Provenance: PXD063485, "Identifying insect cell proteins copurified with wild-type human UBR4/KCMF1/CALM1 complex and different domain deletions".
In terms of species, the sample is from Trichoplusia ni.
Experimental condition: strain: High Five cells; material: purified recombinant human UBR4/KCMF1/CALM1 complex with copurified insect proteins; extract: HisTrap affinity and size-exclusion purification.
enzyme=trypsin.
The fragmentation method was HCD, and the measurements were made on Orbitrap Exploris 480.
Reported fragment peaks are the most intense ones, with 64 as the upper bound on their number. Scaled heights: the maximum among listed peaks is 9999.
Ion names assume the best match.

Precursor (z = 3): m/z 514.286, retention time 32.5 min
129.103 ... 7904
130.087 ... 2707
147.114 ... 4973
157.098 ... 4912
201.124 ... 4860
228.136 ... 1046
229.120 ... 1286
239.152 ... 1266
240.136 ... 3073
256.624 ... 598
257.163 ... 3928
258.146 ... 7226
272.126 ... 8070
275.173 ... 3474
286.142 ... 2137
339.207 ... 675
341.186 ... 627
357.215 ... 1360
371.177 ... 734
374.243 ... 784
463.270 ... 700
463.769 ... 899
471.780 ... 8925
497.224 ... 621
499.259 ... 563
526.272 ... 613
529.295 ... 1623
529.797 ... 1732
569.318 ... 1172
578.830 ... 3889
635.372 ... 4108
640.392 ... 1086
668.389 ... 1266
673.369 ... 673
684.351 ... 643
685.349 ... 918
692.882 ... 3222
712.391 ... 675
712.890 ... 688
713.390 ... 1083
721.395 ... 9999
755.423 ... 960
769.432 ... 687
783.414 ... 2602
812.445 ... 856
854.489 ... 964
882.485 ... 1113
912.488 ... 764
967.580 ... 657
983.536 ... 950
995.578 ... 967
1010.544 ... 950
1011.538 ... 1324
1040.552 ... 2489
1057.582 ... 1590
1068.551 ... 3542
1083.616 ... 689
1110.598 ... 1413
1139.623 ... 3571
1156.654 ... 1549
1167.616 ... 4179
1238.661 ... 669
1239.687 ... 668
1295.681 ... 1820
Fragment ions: y14^2+ (721.395), y9^2+ (471.780), b3 (272.126), a2 (129.103), y2-NH3 (258.146), y1 (147.114), b2 (157.098), int DI-CO (201.124), b12 (1167.616), y12^2+ (635.372), y2-H2O (257.163), y11^2+ (578.830), y11-NH3 (1139.623), y2 (275.173), y13^2+ (692.882), y1-NH3 (130.087), y10-NH3 (1040.552), int GDI (286.142), y10^2+ M+1 (529.797), y10^2+ (529.295), y10 (1057.582), y11 (1156.654), y3-NH3 (357.215), int DI (229.120), y14-NH3^2+ M+1 (713.390), int VQ (228.136), y8-NH3 (812.445), y3 (374.243), y9-NH3^2+ (463.270), y14-NH3^2+ (712.890), b7 (712.391), y7 (673.369)
First choice: VGDIVDIRGNGAVQK
Certainty: 0.99
Modified residues: none
Calculated monoisotopic mass: 1539.8369 Da
Matched intensity: 75%
Bond coverage: 11 of 14
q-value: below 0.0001
Protein match: Large ribosomal subunit protein eL21 (LOC113508567, A0A7E5X4C0)
Location: 36-50
Species: Trichoplusia ni
Measured neutral mass: 1539.836 Da